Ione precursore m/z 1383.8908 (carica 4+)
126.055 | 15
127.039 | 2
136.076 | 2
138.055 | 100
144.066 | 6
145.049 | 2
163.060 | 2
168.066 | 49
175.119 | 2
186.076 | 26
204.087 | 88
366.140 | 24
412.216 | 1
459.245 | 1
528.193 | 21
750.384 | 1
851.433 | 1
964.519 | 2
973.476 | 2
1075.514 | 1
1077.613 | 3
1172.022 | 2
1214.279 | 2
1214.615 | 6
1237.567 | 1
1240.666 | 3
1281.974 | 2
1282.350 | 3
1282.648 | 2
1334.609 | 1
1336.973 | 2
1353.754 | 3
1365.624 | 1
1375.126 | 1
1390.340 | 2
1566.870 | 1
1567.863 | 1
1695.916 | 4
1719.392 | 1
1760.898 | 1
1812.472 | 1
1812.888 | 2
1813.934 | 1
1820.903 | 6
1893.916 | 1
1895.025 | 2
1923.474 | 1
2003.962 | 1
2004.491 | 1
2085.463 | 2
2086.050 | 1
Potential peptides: {"SQGLNLHTLLYLGGVEPSVQLSPATNMSAHFR with an N-glycan of about 2093 Da, composition not settled, taking the precursor as the M+2 isotope peak": 0.90}
Precursor neutral mass: 5531.534 Da
Fragment annotation: HexNAc fragment (138.055), HexNAc (204.087), HexNAc-2H2O (168.066), HexNAc-H2O (186.076), HexHexNAc (366.140), Hex2HexNAc (528.193), Y1^2+ (1820.903), Y1^3+ iso1 (1214.615), HexNAc fragment (144.066), b16 (1695.916), b12 (1353.754), b10 (1077.613), b11 (1240.666), Y1^3+ (1214.279), Y2^3+ (1281.974), Imm-Y (136.076), y1 (175.119), b9 (964.519), Y1+Fuc^2+ (1893.916), b7 (750.384), b8 (851.433), b15 iso1 (1567.863), y3 (459.245), b15 (1566.870), Y0^2+ (1719.392), internal-PSVQ (412.216)

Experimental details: Single run from the rat cardiomyoblast cell line H9c2, labelled GA. Conditions of this sample: strain: H9c2. Protein digestion was performed with trypsin. The peptide ions were fragmented by HCD.